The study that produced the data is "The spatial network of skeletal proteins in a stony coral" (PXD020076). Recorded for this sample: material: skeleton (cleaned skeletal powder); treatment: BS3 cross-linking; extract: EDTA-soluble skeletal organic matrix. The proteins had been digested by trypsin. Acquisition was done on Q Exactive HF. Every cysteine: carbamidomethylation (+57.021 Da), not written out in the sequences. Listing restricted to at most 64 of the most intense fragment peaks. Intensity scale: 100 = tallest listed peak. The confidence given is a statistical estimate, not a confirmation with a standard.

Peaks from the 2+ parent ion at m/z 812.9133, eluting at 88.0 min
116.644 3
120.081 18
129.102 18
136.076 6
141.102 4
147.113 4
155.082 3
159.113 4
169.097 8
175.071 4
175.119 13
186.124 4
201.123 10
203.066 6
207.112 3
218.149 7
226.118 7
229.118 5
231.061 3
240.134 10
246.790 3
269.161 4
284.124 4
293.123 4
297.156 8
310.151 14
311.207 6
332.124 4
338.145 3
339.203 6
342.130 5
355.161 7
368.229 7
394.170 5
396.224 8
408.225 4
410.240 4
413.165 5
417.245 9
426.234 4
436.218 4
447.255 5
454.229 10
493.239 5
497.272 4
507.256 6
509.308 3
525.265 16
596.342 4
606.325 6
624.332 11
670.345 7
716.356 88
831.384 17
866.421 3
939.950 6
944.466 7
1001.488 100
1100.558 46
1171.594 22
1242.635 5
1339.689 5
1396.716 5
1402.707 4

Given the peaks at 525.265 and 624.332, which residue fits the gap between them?
The two peaks differ by 99.067; this matches valine (V), residue mass 99.068.

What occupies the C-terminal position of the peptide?
R, arginine.

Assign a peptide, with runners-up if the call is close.
DLGPAAVGLDPSDLER
Reliability: 0.99

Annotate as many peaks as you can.
int PA-CO = 141.102, int GP = 155.082, int PA = 169.097, int SD-CO = 175.071, y1 = 175.119, a2 = 201.123, int SD = 203.066, int GPA = 226.118, b2 = 229.118, int PAA = 240.134, int GPAA = 297.156, int LGPA = 339.203, int PAAVG = 396.224, y3 = 417.245, a5 = 426.234, b5-H2O = 436.218, b5 = 454.229, a6 = 497.272, b6-H2O = 507.256, int PAAVGL = 509.308, b6 = 525.265, a7 = 596.342, b7-H2O = 606.325, b7 = 624.332, y13++ = 670.345, y6 = 716.356, y7 = 831.384, y8 = 944.466, y9 = 1001.488, y10 = 1100.558, y11 = 1171.594, y12 = 1242.635, y13 = 1339.689, y14 = 1396.716

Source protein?
Otoancorin (Otoa, A0A2B4SUC9), residues 786 to 801.

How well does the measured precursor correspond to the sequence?
Against the calculated m/z of 812.9125, the error is +1.0 ppm.

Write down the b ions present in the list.
b2, b5, b6 and b7.

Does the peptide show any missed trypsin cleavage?
Zero missed sites.